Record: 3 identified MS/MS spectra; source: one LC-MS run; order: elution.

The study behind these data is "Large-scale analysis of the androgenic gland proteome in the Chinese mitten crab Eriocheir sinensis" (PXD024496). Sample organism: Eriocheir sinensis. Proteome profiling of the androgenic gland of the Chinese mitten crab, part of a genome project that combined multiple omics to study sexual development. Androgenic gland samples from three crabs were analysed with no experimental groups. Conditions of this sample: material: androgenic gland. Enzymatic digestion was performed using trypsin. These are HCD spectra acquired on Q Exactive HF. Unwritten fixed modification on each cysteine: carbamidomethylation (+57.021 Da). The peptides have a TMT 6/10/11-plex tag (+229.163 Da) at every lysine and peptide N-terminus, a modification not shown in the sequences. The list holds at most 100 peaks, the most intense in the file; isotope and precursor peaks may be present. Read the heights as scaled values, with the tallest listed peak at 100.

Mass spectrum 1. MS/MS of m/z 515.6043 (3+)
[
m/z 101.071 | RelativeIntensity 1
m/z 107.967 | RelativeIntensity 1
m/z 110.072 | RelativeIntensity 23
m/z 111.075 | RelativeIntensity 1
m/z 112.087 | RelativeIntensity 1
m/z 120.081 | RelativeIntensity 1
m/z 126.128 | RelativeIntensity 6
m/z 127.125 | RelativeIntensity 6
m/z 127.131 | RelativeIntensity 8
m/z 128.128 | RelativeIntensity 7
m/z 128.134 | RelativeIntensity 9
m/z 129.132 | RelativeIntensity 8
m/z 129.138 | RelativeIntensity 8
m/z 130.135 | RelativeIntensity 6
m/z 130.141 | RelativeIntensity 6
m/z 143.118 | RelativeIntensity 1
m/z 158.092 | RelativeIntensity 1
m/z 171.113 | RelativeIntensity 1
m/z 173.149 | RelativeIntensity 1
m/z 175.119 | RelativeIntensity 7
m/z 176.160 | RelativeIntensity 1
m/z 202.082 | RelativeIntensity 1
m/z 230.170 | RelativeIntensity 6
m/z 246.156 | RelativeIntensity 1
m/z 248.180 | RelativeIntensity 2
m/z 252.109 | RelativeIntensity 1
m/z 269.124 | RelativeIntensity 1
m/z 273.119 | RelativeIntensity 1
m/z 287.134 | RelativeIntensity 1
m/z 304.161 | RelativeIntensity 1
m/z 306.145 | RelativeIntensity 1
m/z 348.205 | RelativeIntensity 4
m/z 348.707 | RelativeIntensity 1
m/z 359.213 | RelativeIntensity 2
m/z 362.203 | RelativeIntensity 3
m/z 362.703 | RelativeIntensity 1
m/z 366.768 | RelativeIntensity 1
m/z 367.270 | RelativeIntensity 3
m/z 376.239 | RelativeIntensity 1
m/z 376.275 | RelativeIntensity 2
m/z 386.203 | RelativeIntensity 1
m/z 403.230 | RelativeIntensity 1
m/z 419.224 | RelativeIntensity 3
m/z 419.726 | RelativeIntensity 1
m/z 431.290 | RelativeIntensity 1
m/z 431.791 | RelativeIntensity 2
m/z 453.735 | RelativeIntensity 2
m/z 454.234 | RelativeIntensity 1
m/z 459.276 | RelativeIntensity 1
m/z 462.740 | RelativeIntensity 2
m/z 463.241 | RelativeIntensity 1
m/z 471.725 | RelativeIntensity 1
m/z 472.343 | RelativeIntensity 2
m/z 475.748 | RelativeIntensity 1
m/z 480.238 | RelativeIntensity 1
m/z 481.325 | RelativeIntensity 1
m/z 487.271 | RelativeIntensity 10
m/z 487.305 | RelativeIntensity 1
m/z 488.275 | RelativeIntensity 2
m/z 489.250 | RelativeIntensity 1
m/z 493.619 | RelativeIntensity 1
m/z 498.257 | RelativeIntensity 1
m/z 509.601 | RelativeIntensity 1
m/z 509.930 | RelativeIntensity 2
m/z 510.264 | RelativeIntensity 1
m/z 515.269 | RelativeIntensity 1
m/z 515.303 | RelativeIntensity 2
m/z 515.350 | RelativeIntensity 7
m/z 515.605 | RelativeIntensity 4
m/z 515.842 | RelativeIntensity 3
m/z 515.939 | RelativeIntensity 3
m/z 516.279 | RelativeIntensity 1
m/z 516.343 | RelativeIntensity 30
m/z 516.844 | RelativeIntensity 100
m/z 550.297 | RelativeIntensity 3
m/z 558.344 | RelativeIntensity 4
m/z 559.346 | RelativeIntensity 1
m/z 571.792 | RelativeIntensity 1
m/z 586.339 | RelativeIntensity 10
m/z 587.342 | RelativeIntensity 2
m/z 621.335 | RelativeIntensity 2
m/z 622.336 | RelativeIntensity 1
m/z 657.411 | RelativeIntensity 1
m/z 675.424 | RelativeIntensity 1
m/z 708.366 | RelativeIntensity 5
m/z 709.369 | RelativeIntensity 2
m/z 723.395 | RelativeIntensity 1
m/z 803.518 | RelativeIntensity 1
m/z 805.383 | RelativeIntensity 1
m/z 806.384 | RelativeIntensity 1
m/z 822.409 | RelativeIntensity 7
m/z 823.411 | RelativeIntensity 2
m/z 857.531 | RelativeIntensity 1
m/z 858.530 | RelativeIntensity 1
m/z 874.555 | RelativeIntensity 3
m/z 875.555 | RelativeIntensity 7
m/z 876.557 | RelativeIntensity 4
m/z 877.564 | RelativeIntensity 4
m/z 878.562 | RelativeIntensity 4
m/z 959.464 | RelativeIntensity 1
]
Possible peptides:
#1 EQVHNSAFVER [99%]
Bonds covered: 10 of 10
Peak annotations:
101.07  imm. Q
110.07  imm. H
111.08  imm. H 13C
112.09  imm. R-NH3
120.08  imm. F
126.13  reporter
127.13  reporter
127.13  reporter
128.13  reporter
128.13  reporter
129.13  reporter
129.14  reporter
130.14  reporter
130.14  reporter
158.09  y1-NH3
175.12  y1
202.08  NS internal
230.17  whole tag
252.11  HN internal
273.12  NSA internal
287.13  y2-NH3
304.16  y2
306.15  SAF internal
359.21  b1
362.20  b4++
362.70  b4++ 13C
386.20  y3-NH3
403.23  y3
419.22  b5++
419.73  b5++ 13C
453.74  b6-H2O++
454.23  b6-H2O++ 13C
459.28  a2
462.74  b6++
463.24  b6++ 13C
471.73  y8-NH3++
480.24  y8++
487.27  b2
488.28  b2 13C
489.25  b7-H2O++
498.26  b7++
509.60  prec-H2O+++
509.93  prec-NH3+++
510.26  prec-NH3+++ 13C
515.61  prec+++
515.94  prec+++ 13C
550.30  y4
558.34  a3
559.35  a3 13C
571.79  b8++
586.34  b3
587.34  b3 13C
621.34  y5
622.34  y5 13C
708.37  y6
709.37  y6 13C
723.40  b4
805.38  y7-NH3
806.38  y7-NH3 13C
822.41  y7
823.41  y7 13C
959.46  y8

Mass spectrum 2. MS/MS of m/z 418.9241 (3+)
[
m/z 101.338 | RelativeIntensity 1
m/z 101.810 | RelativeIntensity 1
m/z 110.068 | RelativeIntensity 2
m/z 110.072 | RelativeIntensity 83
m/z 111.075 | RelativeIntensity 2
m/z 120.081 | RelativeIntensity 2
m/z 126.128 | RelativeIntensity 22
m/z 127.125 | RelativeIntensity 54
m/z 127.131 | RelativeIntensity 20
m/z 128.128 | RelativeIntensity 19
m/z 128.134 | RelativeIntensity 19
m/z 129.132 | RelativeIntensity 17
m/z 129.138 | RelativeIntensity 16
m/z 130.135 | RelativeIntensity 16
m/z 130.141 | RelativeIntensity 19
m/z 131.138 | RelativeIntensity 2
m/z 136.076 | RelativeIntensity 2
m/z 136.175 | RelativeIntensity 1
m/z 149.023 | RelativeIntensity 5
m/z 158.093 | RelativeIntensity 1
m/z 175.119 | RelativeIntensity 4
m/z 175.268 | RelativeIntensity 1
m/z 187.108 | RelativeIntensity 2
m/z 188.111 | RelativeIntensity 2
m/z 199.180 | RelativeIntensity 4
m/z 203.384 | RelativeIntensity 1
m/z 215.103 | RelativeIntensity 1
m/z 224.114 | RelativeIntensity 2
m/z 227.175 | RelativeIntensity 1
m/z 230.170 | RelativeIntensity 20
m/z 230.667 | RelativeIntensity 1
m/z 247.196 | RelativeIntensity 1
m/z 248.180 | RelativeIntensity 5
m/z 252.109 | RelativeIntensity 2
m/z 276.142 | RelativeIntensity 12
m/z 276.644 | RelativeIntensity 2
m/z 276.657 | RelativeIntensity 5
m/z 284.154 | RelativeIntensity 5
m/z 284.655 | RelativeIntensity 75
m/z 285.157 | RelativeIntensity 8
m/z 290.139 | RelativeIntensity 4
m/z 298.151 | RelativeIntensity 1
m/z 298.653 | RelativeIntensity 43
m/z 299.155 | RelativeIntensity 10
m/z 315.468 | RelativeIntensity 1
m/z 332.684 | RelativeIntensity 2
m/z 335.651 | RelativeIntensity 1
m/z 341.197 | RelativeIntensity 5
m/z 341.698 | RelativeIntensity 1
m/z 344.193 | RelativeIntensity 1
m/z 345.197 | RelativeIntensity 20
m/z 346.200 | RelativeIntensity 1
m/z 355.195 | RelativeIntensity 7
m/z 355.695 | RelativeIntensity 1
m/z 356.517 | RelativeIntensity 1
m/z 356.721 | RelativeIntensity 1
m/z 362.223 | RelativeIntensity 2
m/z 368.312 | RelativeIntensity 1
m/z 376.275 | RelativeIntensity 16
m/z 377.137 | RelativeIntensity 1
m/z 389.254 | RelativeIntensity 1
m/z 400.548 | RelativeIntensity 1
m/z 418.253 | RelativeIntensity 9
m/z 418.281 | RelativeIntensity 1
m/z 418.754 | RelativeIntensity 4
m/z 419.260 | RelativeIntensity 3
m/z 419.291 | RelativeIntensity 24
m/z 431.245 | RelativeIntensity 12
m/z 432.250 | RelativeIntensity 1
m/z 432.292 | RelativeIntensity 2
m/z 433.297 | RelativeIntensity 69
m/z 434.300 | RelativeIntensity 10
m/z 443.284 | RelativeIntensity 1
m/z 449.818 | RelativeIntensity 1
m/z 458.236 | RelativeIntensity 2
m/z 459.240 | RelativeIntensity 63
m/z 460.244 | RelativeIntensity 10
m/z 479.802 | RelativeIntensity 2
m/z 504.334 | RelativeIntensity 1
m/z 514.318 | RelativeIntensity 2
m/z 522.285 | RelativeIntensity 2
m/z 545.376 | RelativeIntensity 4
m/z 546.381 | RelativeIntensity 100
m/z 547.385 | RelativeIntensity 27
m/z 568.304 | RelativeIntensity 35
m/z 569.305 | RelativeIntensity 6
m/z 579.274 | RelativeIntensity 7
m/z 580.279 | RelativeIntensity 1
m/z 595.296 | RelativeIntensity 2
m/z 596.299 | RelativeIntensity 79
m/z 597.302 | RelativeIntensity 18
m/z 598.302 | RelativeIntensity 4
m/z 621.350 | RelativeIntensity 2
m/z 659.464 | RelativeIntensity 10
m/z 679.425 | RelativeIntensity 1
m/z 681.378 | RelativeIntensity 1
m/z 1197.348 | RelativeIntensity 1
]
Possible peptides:
#1 DNHILGK [99%]
Bonds covered: 6 of 6
Peak annotations:
110.07  imm. H
111.08  imm. H 13C
126.13  reporter
127.13  reporter
127.13  reporter
128.13  reporter
128.13  reporter
129.13  reporter
129.14  reporter
130.14  reporter
130.14  reporter
131.14  reporter
199.18  IL-CO internal
224.11  NH-CO internal
227.18  IL internal
230.17  whole tag
252.11  NH internal
290.14  b3-NH3++
298.65  b3++
299.16  b3++ 13C
345.20  b1
346.20  b1 13C
355.20  b4++
355.70  b4++ 13C
376.28  y1
431.25  a2
432.25  a2 13C
433.30  y2
434.30  y2 13C
459.24  b2
460.24  b2 13C
546.38  y3
547.39  y3 13C
568.30  a3
569.31  a3 13C
579.27  b3-NH3
580.28  b3-NH3 13C
596.30  b3
597.30  b3 13C
598.30  b3 13C2
659.46  y4

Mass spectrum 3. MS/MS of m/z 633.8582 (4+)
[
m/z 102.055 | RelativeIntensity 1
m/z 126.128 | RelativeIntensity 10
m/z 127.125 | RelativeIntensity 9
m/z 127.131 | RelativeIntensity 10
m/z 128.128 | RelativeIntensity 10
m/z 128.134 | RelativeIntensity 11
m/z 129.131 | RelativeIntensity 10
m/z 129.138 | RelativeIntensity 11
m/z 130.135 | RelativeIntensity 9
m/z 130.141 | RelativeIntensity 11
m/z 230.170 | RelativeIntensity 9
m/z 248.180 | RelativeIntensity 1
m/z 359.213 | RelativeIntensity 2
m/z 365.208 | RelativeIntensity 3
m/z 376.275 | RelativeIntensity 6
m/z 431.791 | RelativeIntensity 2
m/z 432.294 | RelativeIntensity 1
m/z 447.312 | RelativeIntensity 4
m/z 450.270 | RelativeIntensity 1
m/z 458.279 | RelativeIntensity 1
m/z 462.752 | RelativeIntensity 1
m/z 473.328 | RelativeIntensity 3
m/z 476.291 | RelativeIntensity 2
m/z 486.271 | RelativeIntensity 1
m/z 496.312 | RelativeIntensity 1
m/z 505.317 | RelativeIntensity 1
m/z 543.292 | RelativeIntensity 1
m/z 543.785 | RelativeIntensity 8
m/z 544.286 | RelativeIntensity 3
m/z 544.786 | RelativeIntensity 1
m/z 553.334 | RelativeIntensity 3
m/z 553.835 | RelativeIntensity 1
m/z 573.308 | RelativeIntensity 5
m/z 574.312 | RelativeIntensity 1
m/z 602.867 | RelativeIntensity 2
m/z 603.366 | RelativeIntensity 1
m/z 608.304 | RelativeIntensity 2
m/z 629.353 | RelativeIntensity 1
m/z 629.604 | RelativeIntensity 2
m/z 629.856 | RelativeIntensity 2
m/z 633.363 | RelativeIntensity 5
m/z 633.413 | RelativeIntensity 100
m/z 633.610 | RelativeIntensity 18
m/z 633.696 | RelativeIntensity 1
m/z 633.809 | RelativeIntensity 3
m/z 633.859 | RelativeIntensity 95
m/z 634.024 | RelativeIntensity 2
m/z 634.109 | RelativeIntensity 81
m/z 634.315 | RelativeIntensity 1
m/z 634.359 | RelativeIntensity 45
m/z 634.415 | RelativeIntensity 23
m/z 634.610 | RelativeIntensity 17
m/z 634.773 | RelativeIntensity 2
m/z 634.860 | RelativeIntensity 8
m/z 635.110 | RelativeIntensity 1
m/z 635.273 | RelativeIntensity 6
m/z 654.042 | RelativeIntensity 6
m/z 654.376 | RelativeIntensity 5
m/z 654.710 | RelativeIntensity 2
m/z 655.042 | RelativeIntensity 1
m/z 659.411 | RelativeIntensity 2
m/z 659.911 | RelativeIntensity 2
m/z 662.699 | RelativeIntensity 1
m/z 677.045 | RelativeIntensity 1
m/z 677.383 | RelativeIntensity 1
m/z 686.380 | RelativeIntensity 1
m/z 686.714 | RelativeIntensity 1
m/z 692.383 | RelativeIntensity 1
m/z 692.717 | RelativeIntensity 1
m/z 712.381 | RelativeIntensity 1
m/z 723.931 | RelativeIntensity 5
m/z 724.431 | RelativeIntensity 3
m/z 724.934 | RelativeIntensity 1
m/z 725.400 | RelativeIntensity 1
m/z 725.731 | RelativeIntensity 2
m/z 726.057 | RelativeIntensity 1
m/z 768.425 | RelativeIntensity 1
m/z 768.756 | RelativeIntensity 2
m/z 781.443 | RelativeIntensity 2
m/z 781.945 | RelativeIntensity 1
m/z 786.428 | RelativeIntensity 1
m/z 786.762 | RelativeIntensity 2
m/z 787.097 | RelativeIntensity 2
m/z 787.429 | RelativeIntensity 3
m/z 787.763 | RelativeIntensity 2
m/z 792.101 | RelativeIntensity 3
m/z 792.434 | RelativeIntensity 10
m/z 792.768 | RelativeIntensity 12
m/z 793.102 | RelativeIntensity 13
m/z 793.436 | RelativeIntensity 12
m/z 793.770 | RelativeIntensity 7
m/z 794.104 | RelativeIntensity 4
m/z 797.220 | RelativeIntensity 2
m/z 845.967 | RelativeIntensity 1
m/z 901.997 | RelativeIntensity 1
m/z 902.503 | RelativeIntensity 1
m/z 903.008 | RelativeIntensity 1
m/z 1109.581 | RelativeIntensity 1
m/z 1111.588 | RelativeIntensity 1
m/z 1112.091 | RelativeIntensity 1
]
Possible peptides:
#1 EVDRLEDELVNEKEK [99%]
Bonds covered: 14 of 14
Protein match: Tropomyosin (A4URH3)
Protein positions: 252-266
Peak annotations:
102.06  imm. E
126.13  reporter
127.13  reporter
127.13  reporter
128.13  reporter
128.13  reporter
129.13  reporter
129.14  reporter
130.14  reporter
130.14  reporter
230.17  whole tag
359.21  b1
365.21  b4++
376.28  y1
431.79  y3++
432.29  y3++ 13C
458.28  b2
486.27  b6++
496.31  y4++
505.32  y2
543.79  b7++
544.29  b7++ 13C
544.79  b7++ 13C2
553.33  y5++
553.84  y5++ 13C
573.31  b3
574.31  b3 13C
602.87  y6++
603.37  y6++ 13C
608.30  b8++
629.35  prec-H2O++++
629.60  prec-NH3++++
629.86  prec-NH3++++ 13C
633.86  prec++++
634.11  prec++++ 13C
634.36  prec++++ 13C2
634.61  prec++++ 13C3
654.04  y12+++
654.38  y12+++ 13C
654.71  y12+++ 13C2
655.04  y12+++ 13C3
659.41  y7++
659.91  y7++ 13C
692.38  y13+++
692.72  y13+++ 13C
712.38  b4-NH3
723.93  y8++
724.43  y8++ 13C
724.93  y8++ 13C2
725.40  y14+++
725.73  y14+++ 13C
781.44  y9++
781.95  y9++ 13C
845.97  y10++
902.50  y11++
903.01  y11++ 13C